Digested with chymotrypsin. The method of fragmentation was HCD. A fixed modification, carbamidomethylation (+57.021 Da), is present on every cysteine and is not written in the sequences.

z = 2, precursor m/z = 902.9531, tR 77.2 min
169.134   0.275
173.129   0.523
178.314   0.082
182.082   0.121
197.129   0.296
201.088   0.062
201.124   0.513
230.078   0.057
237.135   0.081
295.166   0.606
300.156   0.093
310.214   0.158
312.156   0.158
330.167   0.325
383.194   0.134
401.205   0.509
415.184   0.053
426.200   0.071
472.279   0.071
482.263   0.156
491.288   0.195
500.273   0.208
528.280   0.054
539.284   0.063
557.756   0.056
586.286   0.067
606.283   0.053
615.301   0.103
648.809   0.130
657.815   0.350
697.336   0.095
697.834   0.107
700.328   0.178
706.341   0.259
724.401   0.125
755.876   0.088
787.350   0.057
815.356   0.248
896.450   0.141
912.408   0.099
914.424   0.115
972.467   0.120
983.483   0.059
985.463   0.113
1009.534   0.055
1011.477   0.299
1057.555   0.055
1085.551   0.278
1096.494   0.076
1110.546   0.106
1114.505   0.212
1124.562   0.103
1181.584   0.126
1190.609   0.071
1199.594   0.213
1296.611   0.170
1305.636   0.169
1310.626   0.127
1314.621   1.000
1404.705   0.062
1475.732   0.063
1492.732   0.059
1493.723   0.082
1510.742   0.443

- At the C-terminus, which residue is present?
  Tyrosine, i.e. Y.

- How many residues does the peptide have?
  Its length is 17 residues.

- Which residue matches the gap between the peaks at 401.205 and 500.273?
  The distance between the peaks is 99.068, which fits the residue mass of valine (V), 99.068.

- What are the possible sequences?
  TVEAVDGDKGINDPVIY
Conf.: 99%

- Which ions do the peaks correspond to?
  182.082 = y1 +Y | 295.166 = y2 +I | 491.288 = y4 +PV | 1190.609 = y11 | 1305.636 = y12 +D | 1404.705 = y13 +V | 1475.732 = y14 +A | 201.124 = b2 +TV | 330.167 = b3 +E | 401.205 = b4 +A | 500.273 = b5 +V | 615.301 = b6 +D | 787.350 = b8 +GD | 972.467 = b10 +KG | 1085.551 = b11 +I | 1199.594 = b12 +N | 1314.621 = b13 +D | 657.815 = b13(2+) | 706.341 = b14(2+) +P | 1510.742 = b15 +V | 755.876 = b15(2+) | 312.156 = b3-18 | 383.194 = b4-18 | 482.263 = b5-18 | 1181.584 = b12-18 | 1296.611 = b13-18 | 648.809 = b13-18(2+) | 697.336 = b14-18(2+) | 697.834 = b14-17(2+) | 1492.732 = b15-18 | 1493.723 = b15-17 | 173.129 = a2 | 472.279 = a5 | 1057.555 = a11 | 169.134 = internal-PV-28 | 197.129 = internal-PV | 201.088 = internal-EA | 230.078 = internal-ND | 300.156 = internal-VEA | 310.214 = internal-PVI | 415.184 = internal-EAVD | 426.200 = internal-NDPV

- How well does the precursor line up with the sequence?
  Expected m/z 902.9518; deviation +1.4 ppm.